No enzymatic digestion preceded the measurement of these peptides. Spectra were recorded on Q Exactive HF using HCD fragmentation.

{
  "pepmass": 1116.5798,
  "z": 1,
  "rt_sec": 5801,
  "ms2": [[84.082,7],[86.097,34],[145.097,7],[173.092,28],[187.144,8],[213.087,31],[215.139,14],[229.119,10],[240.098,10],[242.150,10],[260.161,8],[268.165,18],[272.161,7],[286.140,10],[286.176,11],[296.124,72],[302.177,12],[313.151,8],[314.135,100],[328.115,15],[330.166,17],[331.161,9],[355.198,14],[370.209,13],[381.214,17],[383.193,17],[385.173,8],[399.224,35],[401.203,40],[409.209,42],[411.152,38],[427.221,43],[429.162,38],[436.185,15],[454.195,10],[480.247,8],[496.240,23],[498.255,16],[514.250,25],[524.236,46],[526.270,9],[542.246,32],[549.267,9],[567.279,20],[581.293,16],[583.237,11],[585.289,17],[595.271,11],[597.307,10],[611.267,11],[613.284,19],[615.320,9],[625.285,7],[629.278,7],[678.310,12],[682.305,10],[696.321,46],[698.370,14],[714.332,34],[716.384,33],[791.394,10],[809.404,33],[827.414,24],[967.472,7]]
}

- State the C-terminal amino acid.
  The residue is leucine or isoleucine (L/I).

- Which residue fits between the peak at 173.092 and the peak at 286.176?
  The gap equals 113.084 and corresponds to leucine or isoleucine (L/I), which has a residue mass of 113.084.

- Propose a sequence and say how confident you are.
  ATIDPDTISAL (99%)

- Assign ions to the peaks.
  314.135 (int(PDT)), 296.124 (int(PDT-H2O)), 696.321 (b7-H2O), 427.221 (int(TIDP)), 401.203 (b4), 429.162 (int(DPDT)), 714.332 (b7), 86.097 (imm(L/I)), 716.384 (y7), 809.404 (b8-H2O), 173.092 (b2), 514.250 (int(PDTIS)), 827.414 (b8), 613.284 (b6), 330.166 (int(TID)), 585.289 (a6), 498.255 (b5), 328.115 (int(DPD)), 698.370 (y7-H2O), 595.271 (b6-H2O), 286.176 (b3), 480.247 (b5-H2O), 145.097 (a2), 272.161 (y3-H2O), 967.472 (b10-H2O)

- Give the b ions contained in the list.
  b2, b3, b4, b5, b6, b7 and b8.

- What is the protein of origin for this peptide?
  Zinc finger protein 143 (ZNF143, P52747), residues 174 to 184.